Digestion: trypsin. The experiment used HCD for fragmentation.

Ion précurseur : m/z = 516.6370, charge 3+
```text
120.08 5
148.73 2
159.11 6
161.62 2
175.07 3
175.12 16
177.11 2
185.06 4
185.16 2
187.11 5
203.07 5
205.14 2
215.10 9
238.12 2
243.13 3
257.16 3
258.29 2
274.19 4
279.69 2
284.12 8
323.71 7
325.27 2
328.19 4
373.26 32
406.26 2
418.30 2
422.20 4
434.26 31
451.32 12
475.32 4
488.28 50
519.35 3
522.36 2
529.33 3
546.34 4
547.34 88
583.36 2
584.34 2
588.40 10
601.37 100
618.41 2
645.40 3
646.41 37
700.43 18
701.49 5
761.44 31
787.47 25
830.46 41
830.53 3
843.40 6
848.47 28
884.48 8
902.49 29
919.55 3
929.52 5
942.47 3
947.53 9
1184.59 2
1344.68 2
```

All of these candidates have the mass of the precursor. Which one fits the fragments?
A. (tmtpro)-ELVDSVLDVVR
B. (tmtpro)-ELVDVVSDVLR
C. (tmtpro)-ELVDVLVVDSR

A
The counts of b and y ions that match are 14 for A, 7 for B and 7 for C.

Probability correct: 99%
Ion assignments: 159.11 = int SV-CO, 175.07 = int DS-CO, 175.12 = y1, 185.06 = int DS-H2O, 187.11 = int SV, 203.07 = int DS, 215.10 = int VD, 257.16 = y2-NH3, 274.19 = y2, 328.19 = int LVD, 373.26 = y3, 406.26 = a1, 434.26 = b1, 488.28 = y4, 519.35 = a2, 529.33 = b2-H2O, 547.34 = b2, 583.36 = y5-H2O, 584.34 = y5-NH3, 601.37 = y5, 618.41 = a3, 646.41 = b3, 700.43 = y6, 761.44 = b4, 787.47 = y7, 830.46 = b5-H2O, 848.47 = b5, 884.48 = y8-H2O, 902.49 = y8, 919.55 = a6, 929.52 = b6-H2O, 947.53 = b6